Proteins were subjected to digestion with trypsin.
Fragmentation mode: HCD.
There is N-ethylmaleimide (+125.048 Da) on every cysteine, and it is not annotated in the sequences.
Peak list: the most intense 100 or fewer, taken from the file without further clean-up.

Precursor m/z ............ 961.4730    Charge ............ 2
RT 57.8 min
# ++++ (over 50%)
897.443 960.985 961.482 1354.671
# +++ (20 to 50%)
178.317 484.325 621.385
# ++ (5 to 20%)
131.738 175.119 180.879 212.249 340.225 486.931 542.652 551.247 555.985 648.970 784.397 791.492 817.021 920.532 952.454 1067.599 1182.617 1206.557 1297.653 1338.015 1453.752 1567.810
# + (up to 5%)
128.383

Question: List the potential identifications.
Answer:
  GAPENVGDDFEAVHPVIR [0.99]

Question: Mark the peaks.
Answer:
- y(1), 175.119
- y(4), 484.325
- b(6)-17, 551.247
- y(5), 621.385
- y(14)^2, 784.397
- y(7), 791.492
- y(16)^2, 897.443
- y(8), 920.532
- y(9), 1067.599
- y(10), 1182.617
- y(11), 1297.653
- y(12), 1354.671
- y(13), 1453.752

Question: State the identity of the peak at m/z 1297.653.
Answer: At m/z 1297.653: y(11), corresponding to the last 11 residues (DDFEAVHPVIR), charge 1+.

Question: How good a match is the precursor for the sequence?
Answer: Error in ppm: -0.8 (calculated m/z 961.4738).